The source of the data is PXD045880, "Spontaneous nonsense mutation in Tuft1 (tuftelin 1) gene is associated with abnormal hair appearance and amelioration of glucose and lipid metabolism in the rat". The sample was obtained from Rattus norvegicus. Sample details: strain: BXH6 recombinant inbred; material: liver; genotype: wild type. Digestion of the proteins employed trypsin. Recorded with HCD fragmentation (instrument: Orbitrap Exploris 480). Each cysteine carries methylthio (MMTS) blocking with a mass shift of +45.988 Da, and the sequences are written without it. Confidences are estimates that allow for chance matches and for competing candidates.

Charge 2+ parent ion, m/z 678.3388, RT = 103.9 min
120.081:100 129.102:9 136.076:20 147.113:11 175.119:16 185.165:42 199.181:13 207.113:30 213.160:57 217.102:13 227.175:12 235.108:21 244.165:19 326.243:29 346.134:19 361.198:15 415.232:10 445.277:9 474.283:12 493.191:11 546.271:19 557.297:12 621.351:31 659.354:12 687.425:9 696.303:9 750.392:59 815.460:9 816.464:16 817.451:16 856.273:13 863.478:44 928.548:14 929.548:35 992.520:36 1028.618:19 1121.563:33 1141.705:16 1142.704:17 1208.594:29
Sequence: FSEEIEFLWR, 0.99
Elemental formula: C65H90N14O18; Monoisotopic mass: 1354.6558 Da; Precursor mass error: +5.4 ppm; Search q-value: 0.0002; Neutral mass: 1354.663 Da; Order not fixed by the main ion series: none
Peak identities: {"120.081": "immonium F", "175.119": "y1", "207.113": "a2", "235.108": "b2", "361.198": "y2", "474.283": "y3", "493.191": "b4", "621.351": "y4", "750.392": "y5", "863.478": "y6", "992.520": "y7", "1121.563": "y8", "1208.594": "y9"}
Probably mixed in: VLLVLELQGLQK, charge 2, m/z 676.93; its peaks: y1 147.113, b2 213.160, b3 326.243, y4 445.277, y7 815.460, y8 928.548